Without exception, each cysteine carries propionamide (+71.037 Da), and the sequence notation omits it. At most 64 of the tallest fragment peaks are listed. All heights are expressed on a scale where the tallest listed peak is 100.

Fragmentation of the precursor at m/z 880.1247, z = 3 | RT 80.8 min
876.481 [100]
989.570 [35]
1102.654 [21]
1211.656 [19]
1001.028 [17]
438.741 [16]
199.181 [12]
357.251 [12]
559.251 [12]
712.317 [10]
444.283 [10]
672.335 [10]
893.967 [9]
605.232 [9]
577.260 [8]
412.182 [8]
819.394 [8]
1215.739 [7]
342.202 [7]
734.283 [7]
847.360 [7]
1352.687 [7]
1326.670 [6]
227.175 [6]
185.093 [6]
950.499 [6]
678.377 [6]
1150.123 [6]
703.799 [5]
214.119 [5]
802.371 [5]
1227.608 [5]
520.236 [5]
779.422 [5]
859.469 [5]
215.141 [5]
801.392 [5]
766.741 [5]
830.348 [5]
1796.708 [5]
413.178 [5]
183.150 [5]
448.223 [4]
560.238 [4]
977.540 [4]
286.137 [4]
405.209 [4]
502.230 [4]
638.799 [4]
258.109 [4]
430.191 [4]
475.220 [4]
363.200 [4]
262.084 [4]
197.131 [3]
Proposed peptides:
#1 ESVNFLESQQNM(+15.99)LLIPTSFSPLK (probable)
PTMs: oxidation on M12
Precursor error: +6.2 ppm
Explained intensity: 66%
Bonds covered: 12 of 22
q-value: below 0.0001
Source protein: Nipsnap homolog 3A (NIPSNAP3A, G3X6L8)
Position in protein: 225-247
Ions assigned:
185.093,int(SP)
199.181,int(LL-CO)
214.119,int(VN)
227.175,int(LL)
357.251,y3+
412.182,b4-H2O+
430.191,b4+
438.741,y8++
444.283,y4+
448.223,int(SVNF)
559.251,b5-H2O+
560.238,b5-NH3+
577.260,b5+
672.335,b6-H2O+
678.377,y6+
779.422,y7+
801.392,b7-H2O+
802.371,b7-NH3+
819.394,b7+
859.469,y8-NH3+
876.481,y8+
989.570,y9+
1102.654,y10+
1211.656,y21++
1215.739,y11+

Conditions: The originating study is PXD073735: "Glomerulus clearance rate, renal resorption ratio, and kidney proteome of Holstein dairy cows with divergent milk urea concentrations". The sample was taken from Bos taurus. Recorded for this sample: strain: German Holstein; material: kidney cortex and medulla; medium: total mixed ration, 15% crude protein. Digestion protease: trypsin. The instrument was Q Exactive HF.